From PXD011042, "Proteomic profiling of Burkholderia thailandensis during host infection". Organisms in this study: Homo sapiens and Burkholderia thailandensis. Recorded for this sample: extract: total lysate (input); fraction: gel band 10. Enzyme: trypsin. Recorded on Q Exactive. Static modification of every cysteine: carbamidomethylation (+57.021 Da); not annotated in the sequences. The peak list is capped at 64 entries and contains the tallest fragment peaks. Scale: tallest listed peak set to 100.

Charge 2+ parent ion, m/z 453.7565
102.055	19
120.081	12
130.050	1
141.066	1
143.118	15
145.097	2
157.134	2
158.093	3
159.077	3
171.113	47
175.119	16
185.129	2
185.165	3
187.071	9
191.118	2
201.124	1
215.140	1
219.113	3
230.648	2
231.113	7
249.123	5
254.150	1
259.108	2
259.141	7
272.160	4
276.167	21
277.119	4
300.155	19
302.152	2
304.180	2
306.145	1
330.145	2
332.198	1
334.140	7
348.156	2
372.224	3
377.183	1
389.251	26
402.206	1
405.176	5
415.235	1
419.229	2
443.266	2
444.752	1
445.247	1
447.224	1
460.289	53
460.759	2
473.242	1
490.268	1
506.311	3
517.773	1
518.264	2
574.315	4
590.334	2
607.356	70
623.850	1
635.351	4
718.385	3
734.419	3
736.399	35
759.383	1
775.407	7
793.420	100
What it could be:
* LGEFALTR: confident, 99%
Mods: none
Chemical formula: C41H67N11O12
Calculated mass: 905.4971 Da
Precursor error: +1.5 ppm
Cleavages seen: 7 of 7
Organism: Burkholderia thailandensis
Measured neutral mass: 905.498 Da
Marked peaks:
m/z 793.420: y7
m/z 607.356: y5
m/z 460.289: y4
m/z 171.113: b2
m/z 736.399: y6
m/z 389.251: y3
m/z 276.167: y2
m/z 300.155: b3
m/z 102.055: E immonium
m/z 175.119: y1
m/z 143.118: a2
m/z 120.081: F immonium
m/z 187.071: internal-GE
m/z 775.407: y7-H2O
m/z 334.140: internal-GEF
m/z 259.141: y2-NH3
m/z 405.176: internal-GEFA
m/z 249.123: internal-EF-CO
m/z 272.160: a3
m/z 277.119: internal-EF
m/z 372.224: y3-NH3
m/z 718.385: y6-H2O
m/z 158.093: y1-NH3
m/z 219.113: internal-FA
m/z 159.077: internal-GE-CO
m/z 330.145: internal-EFA-H2O
m/z 443.266: y4-NH3
m/z 304.180: y5 2+
m/z 259.108: internal-EF-H2O
m/z 419.229: a4
m/z 191.118: internal-FA-CO
m/z 518.264: b5
m/z 185.129: internal-AL
m/z 157.134: internal-AL-CO
m/z 230.648: y4 2+
m/z 348.156: internal-EFA
m/z 590.334: y5-NH3
m/z 490.268: a5
m/z 444.752: parent-H2O 2+
m/z 332.198: internal-FAL
m/z 447.224: b4
m/z 215.140: internal-LT
m/z 445.247: parent-NH3 2+